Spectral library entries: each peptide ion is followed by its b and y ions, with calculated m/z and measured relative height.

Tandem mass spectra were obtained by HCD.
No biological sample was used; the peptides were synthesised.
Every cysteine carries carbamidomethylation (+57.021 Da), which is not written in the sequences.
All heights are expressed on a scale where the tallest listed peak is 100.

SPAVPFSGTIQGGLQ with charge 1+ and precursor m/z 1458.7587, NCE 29
147.0764 3 y1
185.0921 2 b2
256.1292 10 b3
355.1976 11 b4
374.2034 3 y4
452.2504 2 b5
502.2620 14 y5
599.3188 5 b6
615.3461 6 y6
686.3508 5 b7
716.3937 2 y7
743.3723 3 b8
773.4152 5 y8
844.4199 10 b9
860.4472 8 y9
957.5040 13 b10
1007.5156 2 y10
1085.5626 13 b11
1104.5684 100 y11
1142.5841 4 b12
1199.6055 5 b13
1203.6368 8 y12
1312.6896 10 b14
1371.7267 2 y14

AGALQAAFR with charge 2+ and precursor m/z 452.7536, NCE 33
129.0659 24 b2
175.1190 30 y1
200.1030 47 b3
296.6637 2 y5++
313.1870 9 b4
322.1874 10 y2
353.2057 2 y6++
393.2245 23 y3
464.2616 80 y4
512.2827 1 b6
592.3202 100 y5
705.4042 31 y6
776.4413 9 y7
833.4628 11 y8

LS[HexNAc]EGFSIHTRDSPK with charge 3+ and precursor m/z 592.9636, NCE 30
147.1128 9 y1
244.1656 70 y2
331.1976 63 y3
420.7198 4 y7++
446.2245 7 y4
477.2618 3 y8++
520.7778 21 y9++
594.3120 19 y10++
602.3256 17 y5
622.8228 100 y11++
666.3331 11 b10++
687.3441 98 y12++
703.3734 36 y6
723.8466 16 b11++
840.4323 72 y7
953.5163 25 y8
1040.5483 52 y9
1187.6167 8 y10
1244.6382 32 y11
1331.6591 21 b10
1373.6808 8 y12

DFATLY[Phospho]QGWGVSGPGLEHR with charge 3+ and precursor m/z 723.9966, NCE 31
175.1190 21 y1
263.1026 66 b2
312.1779 17 y2
334.1397 20 b3
354.6930 22 y6++
383.2037 14 y7++
426.7198 18 y8++
435.1874 9 b4
441.2205 12 y3
476.2540 4 y9++
504.7647 8 y10++
597.8044 3 y11++
611.3260 11 y5
626.3151 11 y12++
690.3444 12 y13++
708.3787 35 y6
765.4002 45 y7
811.8592 33 y14++
852.4323 100 y8
868.4012 30 y15++
918.9250 38 y16++
951.5007 15 y9
954.4436 26 y17++
1008.5221 51 y10
1194.6014 12 y11
1251.6229 25 y12
1379.6815 7 y13

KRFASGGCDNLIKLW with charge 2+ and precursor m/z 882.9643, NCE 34
205.0972 18 y1
285.2033 6 b2
318.1812 19 y2
432.7109 3 b8++
446.2762 40 y3
490.2244 22 b9++
503.3089 4 b4
547.2458 78 b10++
559.3602 4 y4
603.7878 100 b11++
647.3624 1 b6
660.3299 32 b12++
704.3839 6 b7
724.3774 16 b13++
780.9194 50 b14++
864.4145 4 b8
979.4414 35 b9
1093.4844 35 b10
1206.5684 40 b11
1319.6525 34 b12
1447.7474 3 b13

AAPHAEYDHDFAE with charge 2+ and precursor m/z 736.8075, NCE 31
143.0815 11 b2
148.0604 8 y1
219.0975 18 y2
240.1343 4 b3
377.1932 18 b4
448.2303 5 b5
496.7147 8 b9++
554.2281 100 b10++
577.2729 5 b6
617.2440 34 y10++
618.2518 15 y5
627.7623 36 b11++
663.2809 16 b12++
665.7704 64 y11++
733.2787 5 y6
740.3362 5 b7
855.3632 8 b8
896.3421 10 y7
1025.3846 12 y8
1096.4218 42 y9
1107.4490 7 b10
1233.4807 19 y10
1330.5334 8 y11

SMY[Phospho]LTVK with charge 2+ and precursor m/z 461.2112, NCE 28
147.1128 24 y1
219.0798 10 b2
246.1812 10 y2
347.2289 13 y3
417.6952 20 y6++
460.3130 13 y4
462.1094 9 b3
676.2412 2 b5
703.3426 100 y5
775.3096 1 b6
834.3831 15 y6

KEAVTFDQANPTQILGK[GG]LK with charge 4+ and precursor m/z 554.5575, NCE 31
147.1128 8 y1
258.1448 7 b2
260.1969 11 y2
265.1526 1 b5++
329.1819 7 b3
336.7238 9 y5++
393.2658 3 y6++
396.2003 8 b7++
428.2504 35 b4
457.2951 2 y7++
460.2296 6 b8++
495.7482 5 b9++
502.3347 10 y3
507.8189 4 y8++
529.2980 48 b5
552.7697 3 b10++
556.3453 66 y9++
559.3562 100 y4
601.2960 1 b11++
613.3668 18 y10++
648.8853 5 y11++
651.8199 3 b12++
672.4403 61 y5
676.3665 22 b6
712.9146 3 y12++
715.8492 3 b13++
770.4281 4 y13++
772.3912 3 b14++
785.5244 29 y6
791.3934 19 b7
913.5829 16 y7
919.4520 12 b8
990.4891 7 b9
1014.6306 8 y8
1104.5320 9 b10
1111.6833 15 y9
1225.7263 2 y10

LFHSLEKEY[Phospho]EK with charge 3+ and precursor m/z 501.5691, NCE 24
147.1128 2 y1
261.1598 10 b2
388.6649 4 y5++
398.2187 5 b3
428.2398 2 b7++
492.7611 3 b8++
509.7283 2 y7++
519.1851 3 y3
553.2443 21 y8++
614.2759 2 b9++
621.7737 100 y9++
648.2277 5 y4
678.7972 6 b10++
695.3079 36 y10++
727.3774 5 b6
776.3226 2 y5
1105.4813 2 y8